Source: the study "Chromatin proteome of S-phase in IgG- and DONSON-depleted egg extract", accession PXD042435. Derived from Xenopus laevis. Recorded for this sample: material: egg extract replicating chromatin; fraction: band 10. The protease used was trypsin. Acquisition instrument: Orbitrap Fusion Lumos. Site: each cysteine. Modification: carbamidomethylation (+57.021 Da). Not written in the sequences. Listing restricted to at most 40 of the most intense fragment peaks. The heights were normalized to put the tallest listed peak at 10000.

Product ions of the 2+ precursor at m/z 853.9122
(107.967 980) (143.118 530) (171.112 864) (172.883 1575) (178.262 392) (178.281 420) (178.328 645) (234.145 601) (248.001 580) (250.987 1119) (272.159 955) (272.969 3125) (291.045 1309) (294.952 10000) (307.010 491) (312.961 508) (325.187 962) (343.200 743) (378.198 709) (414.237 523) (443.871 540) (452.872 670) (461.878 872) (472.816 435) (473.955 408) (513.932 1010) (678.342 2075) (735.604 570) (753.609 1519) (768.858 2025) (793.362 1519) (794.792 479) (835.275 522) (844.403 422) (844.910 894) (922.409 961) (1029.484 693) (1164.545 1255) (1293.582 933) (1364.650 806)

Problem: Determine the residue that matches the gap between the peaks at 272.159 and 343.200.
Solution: Between the peaks lies a gap of 71.041, matching alanine (A), for which the residue mass is 71.037.

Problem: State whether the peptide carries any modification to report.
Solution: Yes (deamidation on N11).

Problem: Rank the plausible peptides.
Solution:
* AVTAAEGGKEN(+0.98)GAATGSSK (99%)

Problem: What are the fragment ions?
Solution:
a2 143.118
b2 171.112
y2 234.145
b3 272.159
b4-H2O 325.187
b4 343.200
y4 378.198
b5 414.237
y8 678.342
y17++ 768.858
y9 793.362
precursor-H2O++ 844.910
y10 922.409
b11 1029.484
y13 1164.545
y14 1293.582
y15 1364.650